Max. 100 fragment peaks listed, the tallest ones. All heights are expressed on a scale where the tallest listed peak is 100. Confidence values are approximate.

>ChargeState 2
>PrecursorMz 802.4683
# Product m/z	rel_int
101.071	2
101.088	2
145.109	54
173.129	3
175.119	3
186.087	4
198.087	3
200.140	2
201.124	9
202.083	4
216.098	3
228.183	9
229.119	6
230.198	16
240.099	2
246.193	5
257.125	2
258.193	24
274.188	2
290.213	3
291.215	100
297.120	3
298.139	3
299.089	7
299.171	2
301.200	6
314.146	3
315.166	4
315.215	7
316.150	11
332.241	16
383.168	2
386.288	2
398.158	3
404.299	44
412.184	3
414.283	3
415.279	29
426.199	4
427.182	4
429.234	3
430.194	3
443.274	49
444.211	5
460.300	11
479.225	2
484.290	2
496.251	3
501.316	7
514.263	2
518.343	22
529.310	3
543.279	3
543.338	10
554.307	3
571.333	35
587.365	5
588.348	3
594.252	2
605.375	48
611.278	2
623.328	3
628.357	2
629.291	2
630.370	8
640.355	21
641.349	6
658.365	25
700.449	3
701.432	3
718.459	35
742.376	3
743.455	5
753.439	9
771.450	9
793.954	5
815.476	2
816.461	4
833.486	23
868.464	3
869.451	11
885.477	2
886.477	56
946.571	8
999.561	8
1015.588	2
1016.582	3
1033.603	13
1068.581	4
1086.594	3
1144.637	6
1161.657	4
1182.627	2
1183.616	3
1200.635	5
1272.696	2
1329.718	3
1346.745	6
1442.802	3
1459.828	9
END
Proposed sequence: [+144.1021]-LGQQSIDISNIK[+144.1021]
Reliability: 99%
Mods: an iTRAQ 4-plex tag on the N-terminus and an iTRAQ 4-plex tag on K12
Chemical formula: C64[13C]6H122N18[15N]2O22
Precursor mass error: +2.2 ppm
Explained intensity: 85%
Protein match: glycerol kinase (Gykl1, Q8C635)
Position in protein: 75-86
Observed mass: 1602.922 Da
Stretches of unproven order: none
Peaks accounted for: y1 at 291.215, y2 at 404.299, y3 at 518.343, y4 at 605.375, y5 at 718.459, y6 at 833.486, y7 at 946.571, y8 at 1033.603, y9 at 1161.657, y11 at 1346.745, b1 at 258.193, b2 at 315.215, b3 at 443.274, b4 at 571.333, b5 at 658.365, b6 at 771.450, b7 at 886.477, b8 at 999.561, b9 at 1086.594, b10 at 1200.635, y1-NH3 at 274.188, y2-H2O at 386.288, y3-NH3 at 501.316, y4-H2O at 587.365, y4-NH3 at 588.348, y5-H2O at 700.449, y5-NH3 at 701.432, y6-H2O at 815.476, y6-NH3 at 816.461, y8-H2O at 1015.588, y8-NH3 at 1016.582, y9-NH3 at 1144.637, y10-NH3 at 1272.696, y11-NH3 at 1329.718, b4-NH3 at 554.307, b5-H2O at 640.355, b6-H2O at 753.439, b7-H2O at 868.464, b7-NH3 at 869.451, b9-H2O at 1068.581, b10-H2O at 1182.627, b10-NH3 at 1183.616, a1 at 230.198, a3 at 415.279, a4 at 543.338, a5 at 630.370, a6 at 743.455, precursor-NH3++ at 793.954, int(SI-CO) at 173.129, int(GQ) at 186.087, int(QS-H2O) at 198.087, int(SI) at 201.124, int(SN) at 202.083, int(QS) at 216.098, int(ID) at 229.119, int(QQ) at 257.125, int(SID-H2O) at 298.139, int(GQQ) at 314.146, int(ISN) at 315.166, int(SID) at 316.150, int(SIDI) at 429.234, int(DISN) at 430.194, int(QSID) at 444.211, imm(Q) at 101.071, tag ion at 145.109

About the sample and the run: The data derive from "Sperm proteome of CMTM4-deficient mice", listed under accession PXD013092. The origin of the sample is Mus musculus. Enzymatic digestion was performed using trypsin. MS used: Q Exactive.